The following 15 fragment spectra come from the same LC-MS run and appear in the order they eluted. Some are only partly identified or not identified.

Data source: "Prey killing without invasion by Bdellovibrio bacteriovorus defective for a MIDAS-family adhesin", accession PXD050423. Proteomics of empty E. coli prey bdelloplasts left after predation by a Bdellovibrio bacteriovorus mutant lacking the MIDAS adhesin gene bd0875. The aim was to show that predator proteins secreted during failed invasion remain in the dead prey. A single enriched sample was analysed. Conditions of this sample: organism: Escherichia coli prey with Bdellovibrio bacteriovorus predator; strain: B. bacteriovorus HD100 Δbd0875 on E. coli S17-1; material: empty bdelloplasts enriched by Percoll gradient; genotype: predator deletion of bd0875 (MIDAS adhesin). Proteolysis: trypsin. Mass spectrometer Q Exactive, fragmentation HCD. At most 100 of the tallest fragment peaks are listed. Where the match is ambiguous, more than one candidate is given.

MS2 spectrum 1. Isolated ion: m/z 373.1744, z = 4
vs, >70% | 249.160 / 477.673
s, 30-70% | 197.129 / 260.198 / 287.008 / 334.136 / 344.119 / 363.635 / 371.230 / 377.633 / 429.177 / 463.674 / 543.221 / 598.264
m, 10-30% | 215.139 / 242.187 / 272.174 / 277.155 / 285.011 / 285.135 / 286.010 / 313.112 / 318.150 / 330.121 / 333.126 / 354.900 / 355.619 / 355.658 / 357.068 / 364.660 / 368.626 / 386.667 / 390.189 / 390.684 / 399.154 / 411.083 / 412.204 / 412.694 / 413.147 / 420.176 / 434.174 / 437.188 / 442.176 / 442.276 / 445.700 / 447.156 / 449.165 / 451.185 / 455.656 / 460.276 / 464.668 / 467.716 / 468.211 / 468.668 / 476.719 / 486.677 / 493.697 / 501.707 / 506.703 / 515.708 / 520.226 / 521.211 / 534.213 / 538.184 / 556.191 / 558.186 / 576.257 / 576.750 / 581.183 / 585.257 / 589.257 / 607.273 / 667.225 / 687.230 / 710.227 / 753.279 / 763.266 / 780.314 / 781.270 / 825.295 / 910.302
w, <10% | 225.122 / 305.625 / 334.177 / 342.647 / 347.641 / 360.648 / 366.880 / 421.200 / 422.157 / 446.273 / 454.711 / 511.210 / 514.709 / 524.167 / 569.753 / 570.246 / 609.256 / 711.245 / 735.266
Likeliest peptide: YLGGEELTEAEIK + a calcium ion in place of two protons (+37.947 Da) (site open), probability 0.90
Measured neutral mass: 1488.668 Da
Peaks accounted for: y2-18 at 242.187 | a2 at 249.160 | y2 at 260.198 | b2 at 277.155 | b3 at 334.177 | y3-18 at 371.230 | y4 at 460.276 | b5 at 558.186 | y10-18(2+) at 569.753 | y10-17(2+) at 570.246 | y11-18(2+) at 598.264 | y11(2+) at 607.273 | b6 at 687.230

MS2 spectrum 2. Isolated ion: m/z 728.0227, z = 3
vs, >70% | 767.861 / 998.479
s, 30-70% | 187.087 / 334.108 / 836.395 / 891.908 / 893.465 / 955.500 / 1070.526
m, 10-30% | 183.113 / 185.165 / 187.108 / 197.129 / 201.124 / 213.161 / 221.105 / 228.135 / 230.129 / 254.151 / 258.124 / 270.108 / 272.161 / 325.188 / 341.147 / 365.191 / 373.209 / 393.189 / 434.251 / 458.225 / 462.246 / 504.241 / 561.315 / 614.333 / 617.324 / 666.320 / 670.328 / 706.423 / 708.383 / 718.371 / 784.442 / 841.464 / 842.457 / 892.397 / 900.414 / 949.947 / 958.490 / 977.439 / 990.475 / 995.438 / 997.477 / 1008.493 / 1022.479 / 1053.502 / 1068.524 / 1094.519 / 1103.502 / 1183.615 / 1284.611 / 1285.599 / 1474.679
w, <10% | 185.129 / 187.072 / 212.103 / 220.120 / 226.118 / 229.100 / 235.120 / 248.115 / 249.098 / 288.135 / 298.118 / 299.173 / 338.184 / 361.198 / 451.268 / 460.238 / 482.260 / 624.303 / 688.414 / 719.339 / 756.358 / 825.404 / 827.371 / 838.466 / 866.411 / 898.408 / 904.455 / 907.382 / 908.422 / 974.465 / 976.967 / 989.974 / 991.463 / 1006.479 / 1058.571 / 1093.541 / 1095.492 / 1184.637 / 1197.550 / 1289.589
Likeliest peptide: no confident match
Measured neutral mass: 2181.046 Da

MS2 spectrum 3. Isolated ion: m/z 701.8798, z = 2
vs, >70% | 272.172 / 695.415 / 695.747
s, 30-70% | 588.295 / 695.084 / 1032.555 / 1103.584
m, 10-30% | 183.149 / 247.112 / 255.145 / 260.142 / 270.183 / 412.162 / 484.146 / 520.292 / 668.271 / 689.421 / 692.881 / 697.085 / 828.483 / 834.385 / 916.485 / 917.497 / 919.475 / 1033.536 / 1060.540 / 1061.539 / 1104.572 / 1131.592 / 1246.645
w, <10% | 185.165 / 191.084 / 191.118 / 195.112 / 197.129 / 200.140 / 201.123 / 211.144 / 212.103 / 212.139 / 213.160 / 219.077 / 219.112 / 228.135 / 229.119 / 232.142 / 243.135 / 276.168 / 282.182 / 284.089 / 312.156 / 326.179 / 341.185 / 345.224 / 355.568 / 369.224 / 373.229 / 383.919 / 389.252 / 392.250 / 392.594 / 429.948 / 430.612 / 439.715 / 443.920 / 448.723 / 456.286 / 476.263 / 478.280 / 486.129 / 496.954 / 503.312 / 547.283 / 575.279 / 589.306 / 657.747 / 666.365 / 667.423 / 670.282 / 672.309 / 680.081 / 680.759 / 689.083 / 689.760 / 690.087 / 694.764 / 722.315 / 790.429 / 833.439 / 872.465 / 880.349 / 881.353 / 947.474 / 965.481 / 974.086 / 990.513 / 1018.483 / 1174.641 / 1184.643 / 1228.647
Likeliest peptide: APLAAEAMGIIAPR, carrying a sodium ion in place of a proton (+21.982 Da) at an undetermined site, probability 0.90
Measured neutral mass: 1401.745 Da
Peaks accounted for: y2-17 at 255.145 | y2 at 272.172 | b3 at 282.182 | y3-17 at 326.179 | y4 at 456.286 | b6 at 575.279 | y13(2+) at 666.365 | precursor-18(2+) at 692.881 | y8 at 828.483 | b9 at 834.385 | a10 at 919.475 | b10 at 947.474 | a11 at 1032.555 | y10-17 at 1033.536 | b11 at 1060.540 | b11 isotope at 1061.539 | y11-18 at 1103.584 | y11-17 at 1104.572 | b12 at 1131.592 | b13 at 1228.647

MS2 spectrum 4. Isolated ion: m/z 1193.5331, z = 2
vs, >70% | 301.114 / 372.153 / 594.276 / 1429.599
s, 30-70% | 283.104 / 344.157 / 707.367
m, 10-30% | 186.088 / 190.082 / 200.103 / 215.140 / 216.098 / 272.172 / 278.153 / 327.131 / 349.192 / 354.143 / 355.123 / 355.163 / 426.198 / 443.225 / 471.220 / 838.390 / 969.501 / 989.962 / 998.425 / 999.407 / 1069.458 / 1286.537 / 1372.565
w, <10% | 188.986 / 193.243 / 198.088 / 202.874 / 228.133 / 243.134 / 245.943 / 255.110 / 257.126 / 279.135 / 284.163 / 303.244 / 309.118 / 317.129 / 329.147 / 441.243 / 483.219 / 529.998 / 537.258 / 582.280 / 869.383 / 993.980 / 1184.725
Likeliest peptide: N(+0.98)GQAVGTNTIGSSEAC(+57.02)MLGGMAMK, probability 0.95
Modifications: deamidation on N1 and carbamidomethylation on C16
Precursor mass error: +3.5 ppm
Measured neutral mass: 2385.052 Da
Peaks accounted for: int. GQ at 186.088 | int. TN-18 at 198.088 | int. QA at 200.103 | int. TI at 215.140 | int. TN at 216.098 | int. AVG at 228.133 | int. GQA at 257.126 | y2 at 278.153 | b3-18 at 283.104 | b3 at 301.114 | int. GGMA at 317.129 | a4 at 344.157 | y3 at 349.192 | b4-18 at 354.143 | b4-17 at 355.123 | b4 at 372.153 | a5 at 443.225 | b5 at 471.220 | y5 at 537.258 | y6 at 594.276 | y7 at 707.367 | y8 at 838.390 | y9 at 998.425 | y10 at 1069.458 | y13 at 1372.565 | y14 at 1429.599

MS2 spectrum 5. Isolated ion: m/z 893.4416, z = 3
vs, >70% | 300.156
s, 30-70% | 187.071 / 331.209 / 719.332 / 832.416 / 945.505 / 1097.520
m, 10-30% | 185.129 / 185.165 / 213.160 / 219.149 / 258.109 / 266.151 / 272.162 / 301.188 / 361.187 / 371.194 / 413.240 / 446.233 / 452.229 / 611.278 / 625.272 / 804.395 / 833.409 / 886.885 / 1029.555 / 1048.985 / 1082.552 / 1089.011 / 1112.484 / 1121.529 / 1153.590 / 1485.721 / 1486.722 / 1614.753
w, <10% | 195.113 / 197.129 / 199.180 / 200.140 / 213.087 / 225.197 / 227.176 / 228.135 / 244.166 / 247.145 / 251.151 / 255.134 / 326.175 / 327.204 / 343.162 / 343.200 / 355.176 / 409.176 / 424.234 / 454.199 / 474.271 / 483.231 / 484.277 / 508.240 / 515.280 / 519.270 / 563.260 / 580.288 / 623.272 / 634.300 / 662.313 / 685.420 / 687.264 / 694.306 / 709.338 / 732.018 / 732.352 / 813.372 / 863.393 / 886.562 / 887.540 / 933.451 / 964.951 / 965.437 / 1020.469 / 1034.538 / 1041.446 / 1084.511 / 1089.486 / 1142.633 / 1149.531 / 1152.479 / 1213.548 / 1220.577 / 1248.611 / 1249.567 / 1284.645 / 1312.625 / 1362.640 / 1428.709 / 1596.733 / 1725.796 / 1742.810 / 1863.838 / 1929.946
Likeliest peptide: DALLAPPAWQEGGSMAHLLGTDDVGR with an M+1 precursor, probability 0.99
Modifications: none
Measured neutral mass: 2677.303 Da (M+1 peak)
Peaks accounted for: int. AL at 185.129 | b2 at 187.071 | int. PP at 195.113 | int. LL-28 at 199.180 | int. LL at 227.176 | int. HL at 251.151 | int. QE at 258.109 | int. APP at 266.151 | a3 at 272.162 | b3 at 300.156 | y3 at 331.209 | int. PAW at 355.176 | b4 at 413.240 | y4 at 446.233 | int. PPAW at 452.229 | b5 at 484.277 | int. PPAWQ at 580.288 | y6 at 662.313 | y7 at 719.332 | y8 at 832.416 | y17-17(2+) at 863.393 | y9 at 945.505 | y18(2+) at 964.951 | y20(2+) at 1048.985 | y10 at 1082.552 | y21-17(2+) at 1089.011 | y21(2+) at 1097.520 | y11 at 1153.590 | y12 at 1284.645 | y15 at 1485.721 | y15 isotope at 1486.722 | y16-18 at 1596.733 | y16 at 1614.753 | y17-17 at 1725.796 | y17 at 1742.810

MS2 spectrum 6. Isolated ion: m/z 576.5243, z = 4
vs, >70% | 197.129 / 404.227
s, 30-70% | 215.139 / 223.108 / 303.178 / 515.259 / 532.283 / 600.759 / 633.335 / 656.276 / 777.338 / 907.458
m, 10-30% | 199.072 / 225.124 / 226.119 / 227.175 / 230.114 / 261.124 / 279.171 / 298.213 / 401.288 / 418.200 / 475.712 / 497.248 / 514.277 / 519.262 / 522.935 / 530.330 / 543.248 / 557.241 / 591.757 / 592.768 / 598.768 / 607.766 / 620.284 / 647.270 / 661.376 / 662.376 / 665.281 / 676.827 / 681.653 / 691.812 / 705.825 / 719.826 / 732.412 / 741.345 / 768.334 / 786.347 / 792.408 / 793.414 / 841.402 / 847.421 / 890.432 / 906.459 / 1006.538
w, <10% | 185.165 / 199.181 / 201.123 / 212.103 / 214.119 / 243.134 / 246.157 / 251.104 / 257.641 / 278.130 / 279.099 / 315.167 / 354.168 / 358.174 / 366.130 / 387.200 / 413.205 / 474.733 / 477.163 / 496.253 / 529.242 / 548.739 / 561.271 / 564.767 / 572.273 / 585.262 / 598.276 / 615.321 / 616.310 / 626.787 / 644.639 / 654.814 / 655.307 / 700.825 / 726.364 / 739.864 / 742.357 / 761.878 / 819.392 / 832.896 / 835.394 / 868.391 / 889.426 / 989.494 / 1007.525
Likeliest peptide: EIESYDAVLVLGEDVTQTGAR with a calcium ion in place of two protons (+37.947 Da); the site is not settled, probability 0.90
Measured neutral mass: 2302.068 Da
Peaks accounted for: int. TGA-18 at 212.103 | a2 at 215.139 | b2-18 at 225.124 | int. TGA at 230.114 | b2 at 243.134 | y2 at 246.157 | y5-18(2+) at 257.641 | y3 at 303.178 | b3-18 at 354.168 | int. QTGA at 358.174 | int. SYD at 366.130 | y4-17 at 387.200 | y4 at 404.227 | y5-18 at 514.277 | y5-17 at 515.259 | y5 at 532.283 | precursor-17(4+) at 572.273 | y11(2+) at 592.768 | y6-18 at 615.321 | y6-17 at 616.310 | y6 at 633.335 | y7 at 732.412 | y14-17(2+) at 739.864 | y16-17(2+) at 832.896 | y16(2+) at 841.402 | y8 at 847.421

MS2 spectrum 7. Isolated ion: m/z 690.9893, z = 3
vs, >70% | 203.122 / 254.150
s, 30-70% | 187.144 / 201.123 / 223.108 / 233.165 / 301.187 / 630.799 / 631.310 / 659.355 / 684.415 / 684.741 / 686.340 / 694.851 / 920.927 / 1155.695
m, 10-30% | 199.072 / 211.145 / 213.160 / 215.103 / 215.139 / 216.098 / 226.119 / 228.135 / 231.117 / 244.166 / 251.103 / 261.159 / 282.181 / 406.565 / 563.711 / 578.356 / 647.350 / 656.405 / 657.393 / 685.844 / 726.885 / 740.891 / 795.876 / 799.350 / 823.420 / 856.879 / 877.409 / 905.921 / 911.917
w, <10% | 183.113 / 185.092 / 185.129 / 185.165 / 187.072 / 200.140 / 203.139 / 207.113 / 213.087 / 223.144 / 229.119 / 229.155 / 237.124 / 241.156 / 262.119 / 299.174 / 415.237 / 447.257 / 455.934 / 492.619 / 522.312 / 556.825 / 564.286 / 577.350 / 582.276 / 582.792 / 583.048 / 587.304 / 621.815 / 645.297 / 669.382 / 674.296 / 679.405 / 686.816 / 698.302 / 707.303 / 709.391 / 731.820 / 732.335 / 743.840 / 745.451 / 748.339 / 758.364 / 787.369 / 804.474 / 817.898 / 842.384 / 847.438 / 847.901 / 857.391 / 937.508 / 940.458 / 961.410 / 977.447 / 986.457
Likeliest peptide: no peptide assigned
Measured neutral mass: 2069.946 Da

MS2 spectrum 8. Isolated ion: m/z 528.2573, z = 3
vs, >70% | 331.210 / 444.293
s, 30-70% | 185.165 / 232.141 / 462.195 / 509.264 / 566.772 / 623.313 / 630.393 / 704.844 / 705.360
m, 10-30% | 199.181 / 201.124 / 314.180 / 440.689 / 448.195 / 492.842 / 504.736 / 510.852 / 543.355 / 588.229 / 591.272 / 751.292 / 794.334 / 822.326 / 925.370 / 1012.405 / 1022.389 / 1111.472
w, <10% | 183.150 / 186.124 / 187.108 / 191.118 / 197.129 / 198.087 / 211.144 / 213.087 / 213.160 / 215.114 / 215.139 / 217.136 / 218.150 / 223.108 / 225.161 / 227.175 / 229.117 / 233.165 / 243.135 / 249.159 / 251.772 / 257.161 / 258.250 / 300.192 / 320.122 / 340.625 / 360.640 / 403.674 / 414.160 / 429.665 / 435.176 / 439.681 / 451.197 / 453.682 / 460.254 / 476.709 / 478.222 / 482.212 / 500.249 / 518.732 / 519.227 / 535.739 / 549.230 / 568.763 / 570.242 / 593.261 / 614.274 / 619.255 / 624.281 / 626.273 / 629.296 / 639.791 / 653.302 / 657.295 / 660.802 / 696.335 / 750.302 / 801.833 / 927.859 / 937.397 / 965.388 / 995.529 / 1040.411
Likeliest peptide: SSYLDYAMSVIVGR with a sodium ion in place of a proton (+21.982 Da) (unlocalised), probability 0.90
Measured neutral mass: 1581.750 Da
Peaks accounted for: y2-17 at 215.114 | y2 at 232.141 | int. SVI at 300.192 | y3-17 at 314.180 | b3-18 at 320.122 | y3 at 331.210 | int. YLD(+21.98) at 414.160 | y4 at 444.293 | y5 at 543.355 | y10(2+) at 566.772 | b5 at 588.229 | y11(2+) at 623.313 | y6 at 630.393 | y12-17(2+) at 696.335 | y12(2+) at 704.844 | b6 at 751.292 | a7 at 794.334 | b7 at 822.326 | y9 at 995.529 | a9 at 1012.405 | b9-18 at 1022.389 | b9 at 1040.411

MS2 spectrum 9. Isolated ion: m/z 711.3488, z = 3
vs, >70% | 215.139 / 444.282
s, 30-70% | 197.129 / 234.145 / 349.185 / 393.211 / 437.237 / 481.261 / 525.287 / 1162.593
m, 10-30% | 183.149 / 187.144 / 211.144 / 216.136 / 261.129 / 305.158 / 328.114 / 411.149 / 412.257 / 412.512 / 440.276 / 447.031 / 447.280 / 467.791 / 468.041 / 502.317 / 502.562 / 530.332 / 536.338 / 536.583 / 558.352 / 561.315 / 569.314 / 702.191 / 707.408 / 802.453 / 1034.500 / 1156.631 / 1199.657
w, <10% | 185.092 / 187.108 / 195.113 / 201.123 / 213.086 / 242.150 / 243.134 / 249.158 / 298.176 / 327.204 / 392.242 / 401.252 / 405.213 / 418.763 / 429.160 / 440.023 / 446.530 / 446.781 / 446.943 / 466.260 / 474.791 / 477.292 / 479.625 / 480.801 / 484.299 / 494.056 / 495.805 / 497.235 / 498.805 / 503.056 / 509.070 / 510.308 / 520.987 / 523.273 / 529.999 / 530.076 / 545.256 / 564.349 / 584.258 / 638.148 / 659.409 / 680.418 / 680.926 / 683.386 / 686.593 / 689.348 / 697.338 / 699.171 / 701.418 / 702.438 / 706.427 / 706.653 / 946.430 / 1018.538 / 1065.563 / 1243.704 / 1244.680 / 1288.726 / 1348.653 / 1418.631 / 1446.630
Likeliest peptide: ELPDDTLWPEDELIPLSK plus a sodium ion in place of a proton (+21.982 Da), site not determined, probability 0.40; else something unlisted, probability 0.60
Measured neutral mass: 2131.025 Da
Peaks accounted for: a2 at 215.139 | y2-18 at 216.136 | y2 at 234.145 | b2 at 243.134 | int. PLS at 298.176 | int. PDD at 328.114 | int. PDDT at 429.160 | y4 at 444.282 | y9 at 1065.563 | y10 at 1162.593

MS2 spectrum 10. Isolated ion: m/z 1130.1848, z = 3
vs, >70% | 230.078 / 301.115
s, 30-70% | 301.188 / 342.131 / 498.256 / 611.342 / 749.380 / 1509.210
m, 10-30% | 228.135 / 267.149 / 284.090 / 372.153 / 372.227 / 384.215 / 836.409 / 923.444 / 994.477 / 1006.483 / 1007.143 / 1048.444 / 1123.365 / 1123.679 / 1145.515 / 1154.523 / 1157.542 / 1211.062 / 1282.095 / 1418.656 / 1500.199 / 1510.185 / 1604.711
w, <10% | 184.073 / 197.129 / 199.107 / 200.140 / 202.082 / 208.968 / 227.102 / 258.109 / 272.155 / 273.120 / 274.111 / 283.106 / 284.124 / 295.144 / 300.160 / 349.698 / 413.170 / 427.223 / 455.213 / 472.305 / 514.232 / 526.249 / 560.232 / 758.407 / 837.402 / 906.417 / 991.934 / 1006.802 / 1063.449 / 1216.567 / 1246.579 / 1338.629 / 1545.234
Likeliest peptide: NDAAPEDIAAIVIEPVQGEGGFYASSPAFMQR, carrying a calcium ion in place of two protons (+37.947 Da) at an undetermined site, probability 0.90
Measured neutral mass: 3387.533 Da
Peaks accounted for: int. PV at 197.129 | int. PE-28 at 199.107 | int. VQ-28 at 200.140 | a2 at 202.082 | int. PE at 227.102 | int. VQ at 228.135 | b2 at 230.078 | int. DAA at 258.109 | a3 at 273.120 | b3-18 at 283.106 | b3-17 at 284.090 | b3 at 301.115 | int. PED at 342.131 | b4 at 372.153 | int. APED at 413.170 | int. PEDI at 455.213 | int. PEDIA at 526.249 | y6 at 749.380 | y7 at 836.409 | y8-17 at 906.417 | y8 at 923.444 | y9 at 994.477 | y19(2+) at 1048.444 | y21-18(2+) at 1145.515 | y21(2+) at 1154.523 | y10 at 1157.542 | y22(2+) at 1211.062 | y23(2+) at 1246.579 | y24(2+) at 1282.095 | y25(2+) at 1338.629 | y13 at 1418.656 | y28-18(2+) at 1500.199 | y28(2+) at 1509.210 | y15 at 1604.711

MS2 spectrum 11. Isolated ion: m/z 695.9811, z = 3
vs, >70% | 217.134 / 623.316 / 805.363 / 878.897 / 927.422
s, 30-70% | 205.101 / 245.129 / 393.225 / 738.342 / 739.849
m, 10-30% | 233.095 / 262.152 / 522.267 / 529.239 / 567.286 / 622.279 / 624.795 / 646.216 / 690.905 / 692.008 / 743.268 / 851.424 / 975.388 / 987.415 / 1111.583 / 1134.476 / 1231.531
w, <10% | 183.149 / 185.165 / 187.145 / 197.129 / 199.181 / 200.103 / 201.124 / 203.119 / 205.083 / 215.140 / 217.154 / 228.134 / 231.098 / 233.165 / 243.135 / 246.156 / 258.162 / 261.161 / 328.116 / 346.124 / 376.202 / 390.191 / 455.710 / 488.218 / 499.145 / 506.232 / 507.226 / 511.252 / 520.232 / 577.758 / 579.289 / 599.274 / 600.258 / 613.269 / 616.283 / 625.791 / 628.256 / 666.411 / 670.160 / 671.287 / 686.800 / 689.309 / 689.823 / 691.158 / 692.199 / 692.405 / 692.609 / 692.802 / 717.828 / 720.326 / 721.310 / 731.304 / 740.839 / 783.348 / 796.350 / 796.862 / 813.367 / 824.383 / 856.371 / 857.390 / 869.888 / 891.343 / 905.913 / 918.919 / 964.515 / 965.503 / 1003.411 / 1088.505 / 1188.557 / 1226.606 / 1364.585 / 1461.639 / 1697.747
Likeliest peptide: MTPFMTEDFLLDTEFAR and a sodium ion in place of a proton (+21.982 Da), position not fixed by the fragments, probability 0.90
Measured neutral mass: 2084.921 Da
Peaks accounted for: a2 at 205.101 | int. PF-28 at 217.134 | int. TE at 231.098 | b2 at 233.095 | int. FL-28 at 233.165 | int. PF at 245.129 | y2 at 246.156 | int. FL at 261.161 | int. DTE-18 at 328.116 | int. DTE at 346.124 | y3-17 at 376.202 | y3 at 393.225 | int. MTE(+21.98)D at 499.145 | y4 at 522.267 | y5 at 623.316 | y6-18 at 720.326 | y6-17 at 721.310 | y6 at 738.342 | y12(2+) at 739.849 | int. PFMTE(+21.98)D at 743.268 | y13-18(2+) at 796.350 | y13(2+) at 805.363 | y7 at 851.424 | y14-18(2+) at 869.888 | y14(2+) at 878.897 | y15(2+) at 927.422 | y8 at 964.515 | y9 at 1111.583 | y10 at 1226.606 | y12-17 at 1461.639

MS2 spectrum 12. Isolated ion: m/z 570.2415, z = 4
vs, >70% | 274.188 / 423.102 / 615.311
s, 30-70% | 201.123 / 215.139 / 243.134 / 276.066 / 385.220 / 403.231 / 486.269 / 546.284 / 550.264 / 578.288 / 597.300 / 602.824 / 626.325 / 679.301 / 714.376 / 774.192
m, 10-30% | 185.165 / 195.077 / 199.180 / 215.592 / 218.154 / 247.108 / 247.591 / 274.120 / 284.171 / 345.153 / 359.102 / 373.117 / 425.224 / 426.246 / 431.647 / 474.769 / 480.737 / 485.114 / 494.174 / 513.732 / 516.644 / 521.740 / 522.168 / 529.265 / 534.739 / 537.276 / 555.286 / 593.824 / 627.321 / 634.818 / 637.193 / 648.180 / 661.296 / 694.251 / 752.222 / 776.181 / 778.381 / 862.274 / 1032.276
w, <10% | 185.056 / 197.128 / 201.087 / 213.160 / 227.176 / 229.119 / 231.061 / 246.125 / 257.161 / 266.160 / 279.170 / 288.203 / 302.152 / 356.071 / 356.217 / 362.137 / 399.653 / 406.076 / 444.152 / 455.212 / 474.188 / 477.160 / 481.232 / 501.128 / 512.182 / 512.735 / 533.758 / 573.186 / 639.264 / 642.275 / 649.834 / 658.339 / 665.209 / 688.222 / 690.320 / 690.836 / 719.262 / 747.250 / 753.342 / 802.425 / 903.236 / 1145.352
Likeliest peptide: C(+57.02)DMVDDEELLELVEM(+15.99)EVR, carrying a potassium ion in place of a proton (+37.956 Da) at an undetermined site, probability 0.90
Measured neutral mass: 2276.937 Da
Peaks accounted for: y2-17 at 257.161 | y2 at 274.188 | b2 at 276.066 | int. ELL at 356.217 | y3-18 at 385.220 | y3 at 403.231 | y4-64 at 486.269 | y4 at 550.264 | y5-64 at 615.311 | y5-18 at 661.296 | y5 at 679.301 | y6-64 at 714.376 | b6 at 774.192 | y6 at 778.381 | b7 at 903.236 | b8 at 1032.276 | b9 at 1145.352

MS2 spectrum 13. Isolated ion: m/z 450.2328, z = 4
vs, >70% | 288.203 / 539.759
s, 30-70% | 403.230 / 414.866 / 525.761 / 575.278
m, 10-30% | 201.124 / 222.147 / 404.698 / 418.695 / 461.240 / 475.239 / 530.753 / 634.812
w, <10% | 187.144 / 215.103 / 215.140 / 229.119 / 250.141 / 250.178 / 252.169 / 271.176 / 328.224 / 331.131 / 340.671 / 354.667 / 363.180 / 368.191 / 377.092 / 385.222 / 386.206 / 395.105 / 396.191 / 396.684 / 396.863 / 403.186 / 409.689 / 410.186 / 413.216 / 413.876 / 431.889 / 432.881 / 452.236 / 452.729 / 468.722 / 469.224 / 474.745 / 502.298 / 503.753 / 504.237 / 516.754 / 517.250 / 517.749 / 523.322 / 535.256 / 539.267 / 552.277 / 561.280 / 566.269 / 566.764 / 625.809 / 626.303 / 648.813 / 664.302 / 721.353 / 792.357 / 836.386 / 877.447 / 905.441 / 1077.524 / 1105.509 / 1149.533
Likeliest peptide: AATILAEQLEAFVDLR, carrying a calcium ion in place of two protons (+37.947 Da) at an undetermined site, probability 0.40; else something unlisted, probability 0.60
Measured neutral mass: 1796.902 Da
Peaks accounted for: y2-17 at 271.176 | y2 at 288.203 | int. TIL at 328.224 | y3-18 at 385.222 | y3-17 at 386.206 | y3 at 403.230 | int. LEAF at 461.240 | y4 at 502.298 | b6-18 at 523.322 | y12(2+) at 721.353 | b8 at 836.386

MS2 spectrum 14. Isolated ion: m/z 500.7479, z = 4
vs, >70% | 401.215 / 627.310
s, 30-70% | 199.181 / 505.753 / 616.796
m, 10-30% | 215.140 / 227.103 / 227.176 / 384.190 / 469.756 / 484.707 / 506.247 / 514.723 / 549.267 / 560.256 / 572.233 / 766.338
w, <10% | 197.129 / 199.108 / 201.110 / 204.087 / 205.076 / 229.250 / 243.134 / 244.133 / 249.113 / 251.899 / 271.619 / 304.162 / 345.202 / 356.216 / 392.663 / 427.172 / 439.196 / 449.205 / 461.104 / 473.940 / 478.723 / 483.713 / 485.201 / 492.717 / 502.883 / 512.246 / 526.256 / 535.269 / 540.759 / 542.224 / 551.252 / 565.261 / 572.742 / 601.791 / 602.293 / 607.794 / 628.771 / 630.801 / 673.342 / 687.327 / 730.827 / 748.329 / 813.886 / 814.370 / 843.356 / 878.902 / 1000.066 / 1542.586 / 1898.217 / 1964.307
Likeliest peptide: ILELAGFLDSYIPEPER, carrying a calcium ion in place of two protons (+37.947 Da) at an undetermined site, probability 0.90
Measured neutral mass: 1998.962 Da
Peaks accounted for: int. PE-28 at 199.108 | a2 at 199.181 | y3(2+) at 201.110 | int. LE-28 at 215.140 | int. PE at 227.103 | b2 at 227.176 | int. LE at 243.134 | y2 at 304.162 | b3 at 356.216 | y3-17 at 384.190 | y3 at 401.215 | y4-18 at 512.246 | y9(2+) at 572.233 | y5 at 627.310 | y10(2+) at 628.771 | y12(2+) at 730.827 | y13(2+) at 766.338 | y14-18(2+) at 813.886 | y14-17(2+) at 814.370 | y15-17(2+) at 878.902

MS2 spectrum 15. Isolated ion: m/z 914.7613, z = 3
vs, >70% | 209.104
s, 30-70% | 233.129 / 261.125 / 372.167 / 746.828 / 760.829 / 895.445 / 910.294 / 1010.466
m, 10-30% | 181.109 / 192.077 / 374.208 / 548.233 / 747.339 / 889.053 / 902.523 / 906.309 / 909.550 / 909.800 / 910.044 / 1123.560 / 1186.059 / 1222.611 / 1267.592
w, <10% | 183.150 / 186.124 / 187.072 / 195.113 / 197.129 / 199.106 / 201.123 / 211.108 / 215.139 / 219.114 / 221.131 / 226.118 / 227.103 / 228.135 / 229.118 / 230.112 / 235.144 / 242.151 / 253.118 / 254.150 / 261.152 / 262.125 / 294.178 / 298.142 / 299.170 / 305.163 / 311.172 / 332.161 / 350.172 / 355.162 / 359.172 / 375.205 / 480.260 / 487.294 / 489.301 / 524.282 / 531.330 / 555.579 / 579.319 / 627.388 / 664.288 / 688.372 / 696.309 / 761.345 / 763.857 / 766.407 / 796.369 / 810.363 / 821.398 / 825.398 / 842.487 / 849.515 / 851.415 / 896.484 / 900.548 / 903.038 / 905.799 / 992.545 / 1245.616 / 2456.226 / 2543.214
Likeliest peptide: AHYVLMNVEAPQEVIDELETTFR and a calcium ion in place of two protons (+37.947 Da), position not fixed by the fragments, probability 0.40; else something unlisted, probability 0.60
Measured neutral mass: 2741.262 Da
Peaks accounted for: a2 at 181.109 | b2 at 209.104 | y2-17 at 305.163 | int. TTF-18 at 332.161 | int. TTF at 350.172 | int. PQE at 355.162 | int. LMN at 359.172 | b3 at 372.167 | y4 at 524.282 | b9(2+) at 548.233 | b12(2+) at 696.309 | b13(2+) at 760.829 | y6 at 766.407 | b14(2+) at 810.363 | y7 at 895.445 | y9 at 1123.560 | y20(2+) at 1186.059 | y21(2+) at 1267.592